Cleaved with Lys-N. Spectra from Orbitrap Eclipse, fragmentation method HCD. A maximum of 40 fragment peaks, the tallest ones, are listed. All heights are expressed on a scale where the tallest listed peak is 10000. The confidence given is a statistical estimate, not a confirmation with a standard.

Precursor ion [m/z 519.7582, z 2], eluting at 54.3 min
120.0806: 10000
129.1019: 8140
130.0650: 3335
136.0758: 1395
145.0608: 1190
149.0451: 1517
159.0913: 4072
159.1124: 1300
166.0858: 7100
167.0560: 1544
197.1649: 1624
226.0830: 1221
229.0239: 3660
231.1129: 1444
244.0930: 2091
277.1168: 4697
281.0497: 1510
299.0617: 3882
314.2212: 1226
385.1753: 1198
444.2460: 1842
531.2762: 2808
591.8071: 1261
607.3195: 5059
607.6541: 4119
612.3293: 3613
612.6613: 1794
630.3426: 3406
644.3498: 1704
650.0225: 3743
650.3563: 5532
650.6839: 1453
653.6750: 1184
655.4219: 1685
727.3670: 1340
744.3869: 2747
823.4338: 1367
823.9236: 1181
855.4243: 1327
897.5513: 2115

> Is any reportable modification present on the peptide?
Negative.

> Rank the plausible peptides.
KDSLSVNEF
Estimated confidence: 99%

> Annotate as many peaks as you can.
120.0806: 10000 immonium F
129.1019: 8140 ?
130.0650: 3335 ?
136.0758: 1395 ?
145.0608: 1190 ?
149.0451: 1517 ?
159.0913: 4072 ?
159.1124: 1300 ?
166.0858: 7100 y_1+
167.0560: 1544 ?
197.1649: 1624 ?
226.0830: 1221 ?
229.0239: 3660 ?
231.1129: 1444 ?
244.0930: 2091 ?
277.1168: 4697 y_2-H2O+
281.0497: 1510 ?
299.0617: 3882 ?
314.2212: 1226 ?
385.1753: 1198 ?
444.2460: 1842 b_4+
531.2762: 2808 b_5+
591.8071: 1261 ?
607.3195: 5059 ?
607.6541: 4119 ?
612.3293: 3613 b_6-H2O+
612.6613: 1794 ?
630.3426: 3406 b_6+
644.3498: 1704 ?
650.0225: 3743 ?
650.3563: 5532 ?
650.6839: 1453 ?
653.6750: 1184 ?
655.4219: 1685 ?
727.3670: 1340 b_7-NH3+
744.3869: 2747 b_7+
823.4338: 1367 ?
823.9236: 1181 ?
855.4243: 1327 b_8-H2O+
897.5513: 2115 ?

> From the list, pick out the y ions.
y1.

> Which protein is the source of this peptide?
Protein S100-A13 (S100A13, Q99584), residues 30 to 38.

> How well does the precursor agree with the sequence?
Using the theoretical m/z of 519.7587, one obtains an error of -1.1 ppm.